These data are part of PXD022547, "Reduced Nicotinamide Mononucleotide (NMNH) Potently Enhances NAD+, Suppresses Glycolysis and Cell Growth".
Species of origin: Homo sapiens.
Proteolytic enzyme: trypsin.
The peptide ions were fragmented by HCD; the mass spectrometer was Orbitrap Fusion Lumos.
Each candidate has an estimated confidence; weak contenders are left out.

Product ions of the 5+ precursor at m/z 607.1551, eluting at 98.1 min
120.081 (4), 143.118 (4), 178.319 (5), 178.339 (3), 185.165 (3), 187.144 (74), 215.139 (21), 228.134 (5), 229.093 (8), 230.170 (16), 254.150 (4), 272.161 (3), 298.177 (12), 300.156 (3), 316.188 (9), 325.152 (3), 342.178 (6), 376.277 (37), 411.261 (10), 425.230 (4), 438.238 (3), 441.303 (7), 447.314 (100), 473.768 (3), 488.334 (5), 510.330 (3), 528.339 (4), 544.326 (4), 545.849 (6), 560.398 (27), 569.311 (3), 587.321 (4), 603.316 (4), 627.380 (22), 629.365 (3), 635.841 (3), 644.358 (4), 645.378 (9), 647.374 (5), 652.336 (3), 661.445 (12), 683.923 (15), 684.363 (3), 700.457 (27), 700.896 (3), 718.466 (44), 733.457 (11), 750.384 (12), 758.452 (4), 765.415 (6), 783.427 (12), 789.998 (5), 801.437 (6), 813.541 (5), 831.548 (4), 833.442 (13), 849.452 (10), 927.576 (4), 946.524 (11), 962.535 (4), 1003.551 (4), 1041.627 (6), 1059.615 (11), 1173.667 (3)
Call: TLTIVDTGIGMTK[TMT6plex]ADLINNLGTIAK[TMT6plex]
Match confidence: 0.45
Alternative assignments: TLTLVDTGIGMTK[TMT6plex]ADLINNLGTIAK[TMT6plex] [0.45]
These differ only by I and L, which have the same mass.
Observed mass: 3030.739 Da
What each peak is, taking the likeliest candidate:
* 187.144 = a2
* 215.139 = b2
* 228.134 = int. IN
* 229.093 = int. NN
* 230.170 = intact tag
* 254.150 = int. TGI-H2O
* 272.161 = int. TGI
* 298.177 = b3-H2O
* 300.156 = int. ADL
* 316.188 = b3
* 342.178 = int. INN
* 376.277 = y1
* 411.261 = b4-H2O
* 447.314 = y2
* 510.330 = b5-H2O
* 528.339 = b5
* 544.326 = int. K[TMT6plex]AD
* 560.398 = y3
* 645.378 = int. TK[TMT6plex]AD
* 647.374 = int. GMTK[TMT6plex]
* 661.445 = y4
* 700.457 = y5-H2O
* 718.466 = y5
* 783.427 = b8-H2O
* 801.437 = b8
* 813.541 = y6-H2O
* 831.548 = y6
* 927.576 = y7-H2O
* 1041.627 = y8-H2O